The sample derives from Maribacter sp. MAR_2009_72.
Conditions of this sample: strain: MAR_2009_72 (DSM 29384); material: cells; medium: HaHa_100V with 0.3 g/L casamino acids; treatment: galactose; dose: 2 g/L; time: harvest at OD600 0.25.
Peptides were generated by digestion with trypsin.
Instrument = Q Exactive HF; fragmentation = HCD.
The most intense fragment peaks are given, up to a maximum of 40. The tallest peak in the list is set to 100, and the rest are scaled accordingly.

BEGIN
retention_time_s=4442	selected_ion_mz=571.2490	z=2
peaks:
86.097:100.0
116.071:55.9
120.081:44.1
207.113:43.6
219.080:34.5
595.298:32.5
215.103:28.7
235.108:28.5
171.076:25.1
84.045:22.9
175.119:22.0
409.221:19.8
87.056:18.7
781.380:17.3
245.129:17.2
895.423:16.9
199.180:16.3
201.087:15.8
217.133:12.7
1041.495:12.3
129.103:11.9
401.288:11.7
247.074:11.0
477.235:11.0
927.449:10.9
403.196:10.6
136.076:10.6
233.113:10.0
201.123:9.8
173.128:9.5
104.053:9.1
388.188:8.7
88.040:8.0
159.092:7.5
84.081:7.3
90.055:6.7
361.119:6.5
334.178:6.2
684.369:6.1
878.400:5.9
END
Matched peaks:
- 175.119: y1
- 409.221: y3
- 595.298: y4
- 781.380: y5
- 895.423: y6
- 247.074: b2
- 361.119: b3
- 878.400: y6-NH3
- 88.040: a1
- 219.080: a2
- 87.056: immonium N
- 104.053: immonium M
- 120.081: immonium F
- 159.092: immonium W
Top candidate: DMNWWSFR
Match confidence: 0.99
PTMs: none
Formula: C53H68N14O13S
Mass error: +2.1 ppm
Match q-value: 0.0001
Order not shown by the fragments: D1-M2, S6-F7
Probable co-eluting peptide: ILDRGEAGDNVGILLR (3+), giving y3 401.288, b6 684.369, b9 927.449, b10 1041.495